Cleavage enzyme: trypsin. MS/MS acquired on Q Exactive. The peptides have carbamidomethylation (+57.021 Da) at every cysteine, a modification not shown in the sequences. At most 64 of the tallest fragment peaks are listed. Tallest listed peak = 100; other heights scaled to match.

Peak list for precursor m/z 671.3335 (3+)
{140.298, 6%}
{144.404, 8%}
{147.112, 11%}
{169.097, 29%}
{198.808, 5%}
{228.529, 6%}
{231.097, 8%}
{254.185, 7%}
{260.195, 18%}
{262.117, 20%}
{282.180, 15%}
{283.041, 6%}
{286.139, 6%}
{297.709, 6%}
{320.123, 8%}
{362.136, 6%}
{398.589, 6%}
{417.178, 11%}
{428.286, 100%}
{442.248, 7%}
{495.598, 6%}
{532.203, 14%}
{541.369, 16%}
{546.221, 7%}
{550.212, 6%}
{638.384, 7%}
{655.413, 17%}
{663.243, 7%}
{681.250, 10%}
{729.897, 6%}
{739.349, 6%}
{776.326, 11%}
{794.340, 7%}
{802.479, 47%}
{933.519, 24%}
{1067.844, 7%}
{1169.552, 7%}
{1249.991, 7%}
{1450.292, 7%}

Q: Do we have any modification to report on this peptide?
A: No modifications to list.

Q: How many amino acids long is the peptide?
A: Number of residues: 18.

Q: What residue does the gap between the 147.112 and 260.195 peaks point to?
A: The distance between the peaks is 113.083, which fits the residue mass of leucine or isoleucine (L/I), 113.084.

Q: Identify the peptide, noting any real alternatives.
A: DGFTEMLGDLMFNIPAIK
ID confidence: firm, 99%

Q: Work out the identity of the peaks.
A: 428.286 = y(4); 802.479 = y(7); 169.097 = int(PA); 933.519 = y(8); 262.117 = int(FN); 260.195 = y(2); 655.413 = y(6); 541.369 = y(5); 282.180 = int(IPA); 532.203 = b(5)-H2O; 147.112 = y(1); 417.178 = int(MLGD); 776.326 = b(7)-H2O; 681.250 = b(6); 231.097 = int(TE); 320.123 = b(3); 638.384 = y(6)-NH3; 663.243 = b(6)-H2O; 794.340 = b(7); 550.212 = b(5); 286.139 = int(LGD); 362.136 = int(TEM)

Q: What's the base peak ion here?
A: The ion at m/z 428.286 is y(4), corresponding to the last 4 residues (PAIK), charge 1+.

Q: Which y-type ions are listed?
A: y1, y2, y4, y5, y6, y7 and y8.

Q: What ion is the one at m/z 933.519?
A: The peak at m/z 933.519 belongs to y(8), i.e. the last 8 residues (MFNIPAIK), charge 1+.

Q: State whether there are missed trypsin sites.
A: Zero.